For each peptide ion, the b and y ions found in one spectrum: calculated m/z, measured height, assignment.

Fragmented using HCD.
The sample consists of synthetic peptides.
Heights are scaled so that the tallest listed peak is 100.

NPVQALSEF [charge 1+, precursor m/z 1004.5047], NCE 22
623.351 = 100.0 "b6+"
510.267 = 56.0 "b5+"
839.426 = 46.0 "b8+"
710.383 = 38.0 "b7+"
439.230 = 32.0 "b4+"
694.341 = 26.0 "y6+"
890.462 = 12.0 "y8+"
311.171 = 11.0 "b3+"
793.409 = 6.0 "y7+"
212.103 = 5.0 "b2+"
382.161 = 2.0 "y3+"
566.282 = 2.0 "y5+"

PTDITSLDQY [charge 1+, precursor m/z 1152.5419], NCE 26
843.409 = 100.0 "b8+"
528.266 = 65.0 "b5+"
427.219 = 49.0 "b4+"
971.468 = 47.0 "b9+"
615.298 = 44.0 "b6+"
314.135 = 42.0 "b3+"
728.383 = 39.0 "b7+"
726.330 = 29.0 "y6+"
625.283 = 14.0 "y5+"
310.140 = 9.0 "y2+"
425.167 = 9.0 "y3+"
538.251 = 6.0 "y4+"
839.415 = 6.0 "y7+"
954.441 = 6.0 "y8+"
199.108 = 4.0 "b2+"
1055.489 = 1.0 "y9+"

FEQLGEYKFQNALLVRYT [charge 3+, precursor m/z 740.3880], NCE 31
851.452 = 100.0 "y14++"
405.177 = 51.0 "b3+"
907.994 = 48.0 "y15++"
277.118 = 46.0 "b2+"
758.420 = 36.0 "y12++"
972.023 = 27.0 "y16++"
676.888 = 18.0 "y11++"
822.941 = 12.0 "y13++"
518.261 = 7.0 "b4+"
1036.544 = 7.0 "y17++"
1352.769 = 6.0 "y11+"
1515.832 = 4.0 "y12+"
867.388 = 3.0 "b7+"
575.282 = 2.0 "b5+"